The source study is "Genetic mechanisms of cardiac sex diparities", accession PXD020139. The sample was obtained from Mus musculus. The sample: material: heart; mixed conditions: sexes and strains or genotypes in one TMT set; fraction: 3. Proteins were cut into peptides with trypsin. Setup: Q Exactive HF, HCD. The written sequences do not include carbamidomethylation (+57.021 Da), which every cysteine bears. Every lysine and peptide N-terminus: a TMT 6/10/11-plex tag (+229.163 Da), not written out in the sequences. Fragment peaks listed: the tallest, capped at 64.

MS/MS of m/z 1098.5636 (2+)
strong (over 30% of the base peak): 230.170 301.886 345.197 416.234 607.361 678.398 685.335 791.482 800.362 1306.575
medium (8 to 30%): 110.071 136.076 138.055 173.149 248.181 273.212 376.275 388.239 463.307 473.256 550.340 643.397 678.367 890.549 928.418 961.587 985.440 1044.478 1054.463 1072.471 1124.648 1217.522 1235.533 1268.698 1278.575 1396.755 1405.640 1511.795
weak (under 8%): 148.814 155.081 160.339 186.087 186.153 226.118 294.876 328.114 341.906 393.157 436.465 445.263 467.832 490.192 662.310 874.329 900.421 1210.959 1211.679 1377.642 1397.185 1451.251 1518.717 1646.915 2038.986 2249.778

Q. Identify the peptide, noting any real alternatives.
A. {"DAGPDDQGSYAVIAGSSK": 0.99}

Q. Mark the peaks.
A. 136.076 immonium Y, 155.081 internal GP, 186.087 internal QG, 226.118 internal AGP, 230.170 cleaved tag, 328.114 internal PDD, 345.197 b1, 376.275 y1, 388.239 a2, 416.234 b2, 445.263 a3, 463.307 y2, 473.256 b3, 550.340 y3, 607.361 y4, 678.398 y5, 685.335 b5, 791.482 y6, 800.362 b6, 890.549 y7, 900.421 a7, 928.418 b7, 961.587 y8, 985.440 b8, 1044.478 a9, 1054.463 b9-18, 1072.471 b9, 1124.648 y9, 1211.679 y10, 1217.522 b10-18, 1235.533 b10, 1268.698 y11, 1278.575 a11, 1306.575 b11, 1377.642 a12, 1396.755 y12, 1405.640 b12, 1511.795 y13, 1518.717 b13